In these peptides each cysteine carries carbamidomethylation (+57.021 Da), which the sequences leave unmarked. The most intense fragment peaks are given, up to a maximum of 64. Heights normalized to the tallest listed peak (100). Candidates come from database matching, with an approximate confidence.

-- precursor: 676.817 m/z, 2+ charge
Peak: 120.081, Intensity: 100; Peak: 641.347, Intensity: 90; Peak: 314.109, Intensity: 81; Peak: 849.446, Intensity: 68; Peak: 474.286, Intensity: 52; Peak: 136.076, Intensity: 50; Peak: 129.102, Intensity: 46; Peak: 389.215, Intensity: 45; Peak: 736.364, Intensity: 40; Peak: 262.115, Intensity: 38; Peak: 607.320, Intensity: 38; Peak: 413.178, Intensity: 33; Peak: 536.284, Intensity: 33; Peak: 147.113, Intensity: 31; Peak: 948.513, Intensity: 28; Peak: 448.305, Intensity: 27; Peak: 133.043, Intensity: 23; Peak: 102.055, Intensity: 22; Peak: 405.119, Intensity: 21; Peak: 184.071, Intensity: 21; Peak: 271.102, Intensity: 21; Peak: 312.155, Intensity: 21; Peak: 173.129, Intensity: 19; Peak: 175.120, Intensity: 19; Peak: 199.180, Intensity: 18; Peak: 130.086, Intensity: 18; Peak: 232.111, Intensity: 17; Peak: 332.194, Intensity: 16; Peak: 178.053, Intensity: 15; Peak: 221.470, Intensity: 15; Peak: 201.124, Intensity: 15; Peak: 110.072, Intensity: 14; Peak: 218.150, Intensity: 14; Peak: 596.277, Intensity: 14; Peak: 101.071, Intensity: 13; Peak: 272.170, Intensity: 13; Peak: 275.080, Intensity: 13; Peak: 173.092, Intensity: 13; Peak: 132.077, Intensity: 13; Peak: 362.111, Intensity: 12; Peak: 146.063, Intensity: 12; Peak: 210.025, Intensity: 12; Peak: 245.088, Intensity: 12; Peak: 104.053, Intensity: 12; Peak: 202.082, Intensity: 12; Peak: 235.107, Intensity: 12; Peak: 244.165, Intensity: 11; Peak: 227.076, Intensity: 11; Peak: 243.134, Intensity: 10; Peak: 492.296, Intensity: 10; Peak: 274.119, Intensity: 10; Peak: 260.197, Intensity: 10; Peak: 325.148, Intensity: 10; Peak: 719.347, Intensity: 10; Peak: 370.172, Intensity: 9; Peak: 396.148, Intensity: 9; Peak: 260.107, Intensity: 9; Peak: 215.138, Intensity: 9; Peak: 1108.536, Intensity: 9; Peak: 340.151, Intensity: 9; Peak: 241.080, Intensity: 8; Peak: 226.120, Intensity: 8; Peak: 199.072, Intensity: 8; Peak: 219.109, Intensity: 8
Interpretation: [+43.0058]-SNCVLEAFGNAK
How sure: very strong
Calculated mass: 1351.6190 Da
Cleavages seen: 10 of 11
Source protein: Unconventional myosin-Id (MYO1D, O94832)
Organism: Homo sapiens
Annotation: 120.081 -> immonium F, 849.446 -> y8, 129.102 -> y1-H2O, 389.215 -> y4, 736.364 -> y7, 607.320 -> y6, 536.284 -> y5, 147.113 -> y1, 948.513 -> y9, 133.043 -> immonium C(cam), 102.055 -> immonium E, 405.119 -> b3, 130.086 -> y1-NH3, 332.194 -> y3, 201.124 -> y2-NH3, 218.150 -> y2, 245.088 -> b2, 227.076 -> b2-H2O, 1108.536 -> y10

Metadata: The specimen is from Homo sapiens. Sample conditions: material: colon tissue; method: LC-MS/MS, Q Exactive HF. The protease used was trypsin. Method used for fragmentation: HCD.